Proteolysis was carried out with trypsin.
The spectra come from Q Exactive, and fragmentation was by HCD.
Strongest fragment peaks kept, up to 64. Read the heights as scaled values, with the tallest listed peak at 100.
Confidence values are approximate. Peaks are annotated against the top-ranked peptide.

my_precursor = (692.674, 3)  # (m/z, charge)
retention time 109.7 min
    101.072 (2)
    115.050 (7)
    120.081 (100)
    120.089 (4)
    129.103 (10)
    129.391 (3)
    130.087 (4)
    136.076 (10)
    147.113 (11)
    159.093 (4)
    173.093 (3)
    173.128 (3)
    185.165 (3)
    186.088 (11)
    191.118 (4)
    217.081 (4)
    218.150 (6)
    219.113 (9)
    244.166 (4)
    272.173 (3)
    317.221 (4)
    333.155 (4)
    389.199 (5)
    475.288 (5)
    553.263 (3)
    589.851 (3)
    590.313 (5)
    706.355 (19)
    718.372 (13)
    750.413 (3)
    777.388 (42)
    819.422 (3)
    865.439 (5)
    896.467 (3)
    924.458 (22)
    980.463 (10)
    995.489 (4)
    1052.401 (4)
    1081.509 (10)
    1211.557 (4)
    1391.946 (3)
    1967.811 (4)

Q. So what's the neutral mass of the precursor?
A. The calculation (m/z − 1.00728) × 3 returns 2075.000 Da.

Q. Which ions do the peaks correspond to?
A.
147.113 → y1
218.150 → y2
317.221 → y3
475.288 → y5
590.313 → y6
718.372 → y7
865.439 → y8
980.463 → y9
1081.509 → y10
706.355 → b6
777.388 → b7
389.199 → b7 2+
924.458 → b8
995.489 → b9
1211.557 → b11
129.103 → y1-H2O
130.087 → y1-NH3
896.467 → a8
173.093 → int AT
191.118 → int AF-CO
217.081 → int SE
219.113 → int AF
101.072 → immonium Q
120.081 → immonium F
136.076 → immonium Y

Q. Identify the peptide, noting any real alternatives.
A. {"RLYGSEAFATDFQDSAVAK": "99%"}